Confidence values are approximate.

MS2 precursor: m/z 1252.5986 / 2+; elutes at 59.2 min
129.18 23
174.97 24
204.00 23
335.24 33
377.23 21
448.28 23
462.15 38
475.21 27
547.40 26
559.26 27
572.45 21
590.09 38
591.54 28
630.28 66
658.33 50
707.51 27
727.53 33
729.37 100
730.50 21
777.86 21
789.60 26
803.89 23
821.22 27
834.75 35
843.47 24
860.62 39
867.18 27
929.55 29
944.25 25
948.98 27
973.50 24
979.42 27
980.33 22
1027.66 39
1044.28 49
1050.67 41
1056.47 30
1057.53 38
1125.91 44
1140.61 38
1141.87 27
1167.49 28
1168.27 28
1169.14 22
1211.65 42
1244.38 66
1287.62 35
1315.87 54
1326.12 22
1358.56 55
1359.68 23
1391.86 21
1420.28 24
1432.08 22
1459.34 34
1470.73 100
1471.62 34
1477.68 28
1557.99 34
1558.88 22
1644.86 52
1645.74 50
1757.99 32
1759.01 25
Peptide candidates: {"GLYAAATVISSPSTEELSHDQGDR": "high"}
Error: -0.0 ppm | Matched intensity: 39% | Backbone bonds with an ion: 11 of 23 | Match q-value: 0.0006 | Source protein: Rap guanine nucleotide exchange factor 2 (Rapgef2, Q8CHG7) | Taxon: Mus musculus | Neutral mass: 2503.183 Da
Interpreted peaks: 174.97 = y1 | 377.23 = a4 | 448.28 = a5 | 475.21 = y4 | 547.40 = b6 | 572.45 = y5-H2O | 590.09 = y5 | 727.53 = y6 | 729.37 = b8-H2O | 730.50 = b8-H2O iso1 | 860.62 = b9 | 929.55 = b10-H2O | 1050.67 = y20²⁺ | 1056.47 = y9 | 1167.49 = y10-H2O or y22²⁺ | 1470.73 = y13 | 1471.62 = y13 iso1 | 1557.99 = y14 | 1558.88 = y14 iso1 | 1644.86 = y15 | 1645.74 = y15 iso1 | 1757.99 = y16 | 1759.01 = y16 iso1

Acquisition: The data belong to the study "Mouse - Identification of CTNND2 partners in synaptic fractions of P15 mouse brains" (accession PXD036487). Organism(s): Mus musculus. Sample details: strain: Swiss; material: brain synaptic membrane fraction; time: postnatal day 15. Protease: trypsin. The fragmentation method was HCD, and the measurements were made on Orbitrap Fusion. Fragments were measured at unit resolution, so match them within 0.5 m/z.